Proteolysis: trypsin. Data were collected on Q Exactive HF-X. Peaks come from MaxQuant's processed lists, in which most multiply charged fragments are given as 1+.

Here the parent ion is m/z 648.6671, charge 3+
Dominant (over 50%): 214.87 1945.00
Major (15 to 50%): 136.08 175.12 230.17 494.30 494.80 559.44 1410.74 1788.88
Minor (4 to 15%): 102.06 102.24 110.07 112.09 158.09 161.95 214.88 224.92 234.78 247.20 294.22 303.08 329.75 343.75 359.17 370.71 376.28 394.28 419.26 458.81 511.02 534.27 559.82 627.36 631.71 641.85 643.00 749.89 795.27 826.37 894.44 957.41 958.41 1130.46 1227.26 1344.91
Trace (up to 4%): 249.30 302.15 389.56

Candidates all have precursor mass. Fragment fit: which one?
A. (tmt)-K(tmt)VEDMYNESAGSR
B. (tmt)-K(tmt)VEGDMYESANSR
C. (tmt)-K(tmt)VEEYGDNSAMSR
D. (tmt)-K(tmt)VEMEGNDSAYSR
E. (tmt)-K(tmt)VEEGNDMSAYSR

It is B, (tmt)-K(tmt)VEGDMYESANSR.

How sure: high, 99%
Marked peaks:
102.06	Imm-E
112.09	Imm-R-NH3
136.08	Imm-Y
158.09	y1-NH3
175.12	y1
230.17	whole tag
294.22	b1++
343.75	b2++
359.17	y3-NH3
494.30	b5++
494.80	b5++ iso1
534.27	y5
559.44	a1
559.82	b6++
643.00	precursor-NH3+++
826.37	y7
957.41	y8
1410.74	b8